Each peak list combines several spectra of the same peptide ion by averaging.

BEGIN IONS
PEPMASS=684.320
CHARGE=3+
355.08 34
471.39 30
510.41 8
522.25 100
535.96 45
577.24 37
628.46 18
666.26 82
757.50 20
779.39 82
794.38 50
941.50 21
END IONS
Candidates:
#1 DISHNNIFETTQEFNNK (good)
Modifications: none; Elemental formula: C88H131N25O32; Calculated mass: 2049.9392 Da; Bonds covered: 5 of 16; Order not fixed by the main ion series: D1-I7, Q12-E13, F14-K17
Ion assignments:
471.39 b(8)²⁺
522.25 y(4)
535.96 b(9)²⁺
577.24 b(10)-H2O²⁺
779.39 y(6)
794.38 b(7)
941.50 b(8)

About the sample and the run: The sample derives from Plasmodium falciparum. The technique used to fragment the peptides was CID. Fragments were measured at unit resolution, so match them within 0.5 m/z.